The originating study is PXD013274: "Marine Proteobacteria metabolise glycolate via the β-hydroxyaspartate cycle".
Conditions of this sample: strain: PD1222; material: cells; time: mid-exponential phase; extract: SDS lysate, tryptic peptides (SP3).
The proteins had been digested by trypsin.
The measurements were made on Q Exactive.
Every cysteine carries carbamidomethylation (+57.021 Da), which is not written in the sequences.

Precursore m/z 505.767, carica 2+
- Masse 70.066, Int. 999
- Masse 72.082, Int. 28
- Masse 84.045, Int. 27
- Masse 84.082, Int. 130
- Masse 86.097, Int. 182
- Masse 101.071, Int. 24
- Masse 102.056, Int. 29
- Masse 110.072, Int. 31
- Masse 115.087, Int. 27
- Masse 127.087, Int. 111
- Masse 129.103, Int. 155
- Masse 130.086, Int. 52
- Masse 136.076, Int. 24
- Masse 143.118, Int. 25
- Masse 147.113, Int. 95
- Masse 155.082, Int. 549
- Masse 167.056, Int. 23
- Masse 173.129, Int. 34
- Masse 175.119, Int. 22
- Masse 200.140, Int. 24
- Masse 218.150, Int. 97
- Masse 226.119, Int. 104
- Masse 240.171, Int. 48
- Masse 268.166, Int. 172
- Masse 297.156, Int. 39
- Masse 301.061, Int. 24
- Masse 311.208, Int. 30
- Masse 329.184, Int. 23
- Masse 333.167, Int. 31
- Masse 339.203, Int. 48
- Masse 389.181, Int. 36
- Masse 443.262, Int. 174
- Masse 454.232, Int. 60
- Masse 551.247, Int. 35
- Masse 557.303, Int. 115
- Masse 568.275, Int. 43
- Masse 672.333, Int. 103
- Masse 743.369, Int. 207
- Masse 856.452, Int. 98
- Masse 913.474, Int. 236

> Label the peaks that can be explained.
70.066 -> immonium P | 84.045 -> immonium Q-NH3 | 84.082 -> immonium K-NH3 | 86.097 -> immonium L/I | 101.071 -> immonium Q | 127.087 -> a2+ | 129.103 -> y1-H2O+ | 130.086 -> y1-NH3+ | 147.113 -> y1+ | 155.082 -> b2+ | 200.140 -> y2-H2O+ | 218.150 -> y2+ | 226.119 -> int(PQ) | 240.171 -> a3+ | 268.166 -> b3+ | 297.156 -> int(PQA) | 311.208 -> a4+ | 329.184 -> y3-NH3+ | 339.203 -> b4+ | 443.262 -> y4+ | 454.232 -> b5+ | 551.247 -> b6-NH3+ | 557.303 -> y5+ | 568.275 -> b6+ | 672.333 -> y6+ | 743.369 -> y7+ | 856.452 -> y8+ | 913.474 -> y9+

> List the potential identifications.
PGLADNPQAK
How sure: high
Runners-up: nothing close

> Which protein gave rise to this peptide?
Probable branched-chain-amino-acid aminotransferase (Pden_0798, A1B066), residues 122 to 131.

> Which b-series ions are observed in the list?
b2, b3, b4, b5 and b6.

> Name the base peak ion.
The peak at m/z 70.066 is the ion immonium P, which here means the immonium ion of proline.

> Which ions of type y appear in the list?
y1, y2, y4, y5, y6, y7, y8 and y9.